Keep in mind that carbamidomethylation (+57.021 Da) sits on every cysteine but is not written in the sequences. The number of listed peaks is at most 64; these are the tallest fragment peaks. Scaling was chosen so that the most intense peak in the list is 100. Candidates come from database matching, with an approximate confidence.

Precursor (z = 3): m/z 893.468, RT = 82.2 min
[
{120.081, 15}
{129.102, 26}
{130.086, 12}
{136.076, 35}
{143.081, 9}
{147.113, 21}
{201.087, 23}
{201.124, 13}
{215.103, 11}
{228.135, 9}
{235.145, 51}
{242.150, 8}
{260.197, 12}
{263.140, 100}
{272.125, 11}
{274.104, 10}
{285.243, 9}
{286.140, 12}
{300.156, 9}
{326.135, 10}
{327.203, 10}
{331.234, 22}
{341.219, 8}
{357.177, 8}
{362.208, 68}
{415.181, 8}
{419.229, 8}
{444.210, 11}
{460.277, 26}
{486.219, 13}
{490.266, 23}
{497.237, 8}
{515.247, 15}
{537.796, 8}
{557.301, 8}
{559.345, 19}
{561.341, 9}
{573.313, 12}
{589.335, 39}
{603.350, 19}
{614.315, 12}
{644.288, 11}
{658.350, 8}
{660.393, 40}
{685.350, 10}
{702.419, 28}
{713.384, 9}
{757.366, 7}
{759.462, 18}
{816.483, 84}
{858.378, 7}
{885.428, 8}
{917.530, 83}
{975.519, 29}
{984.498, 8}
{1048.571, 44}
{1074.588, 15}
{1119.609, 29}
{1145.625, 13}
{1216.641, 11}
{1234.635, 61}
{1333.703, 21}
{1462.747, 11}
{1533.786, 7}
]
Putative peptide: VYVVGAISDAVAAEVDAMTGVTVEALK
Confidence in the match: very high, 99%
PTMs: none
Monoisotopic mass: 2677.3884 Da
Explained intensity: 82%
Bond coverage: 21 of 26
Species: Dehalobacter restrictus
Order not fixed by the main ion series: V1-Y2, V4-A6, S8-A10
Annotation: 129.102 [y1-H2O], 130.086 [y1-NH3], 136.076 [Imm-Y], 143.081 [int(AA)], 147.113 [y1], 201.087 [int(AE)], 201.124 [int(IS)], 215.103 [int(VD)], 228.135 [int(VGA)], 235.145 [a2], 242.150 [int(GAI)], 260.197 [y2], 263.140 [b2], 272.125 [int(AAE)], 274.104 [int(SDA)], 286.140 [int(DAV)], 300.156 [int(AEV)], 327.203 [int(VVGA)], 331.234 [y3], 341.219 [int(VGAI)], 357.177 [int(DAVA)], 362.208 [b3], 415.181 [int(AEVD)], 419.229 [int(YVVG)], 460.277 [y4], 559.345 [y5], 561.341 [a6], 589.335 [b6], 658.350 [y13-H2O²⁺], 660.393 [y6], 702.419 [b7], 759.462 [y7], 816.483 [y8], 917.530 [y9], 975.519 [b10], 1048.571 [y10], 1074.588 [b11], 1119.609 [y11], 1145.625 [b12], 1234.635 [y12], 1333.703 [y13], 1462.747 [y14], 1533.786 [y15]

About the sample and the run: Proteolytic enzyme: trypsin. The instrument was Orbitrap Exploris 480, and the fragmentation method was HCD.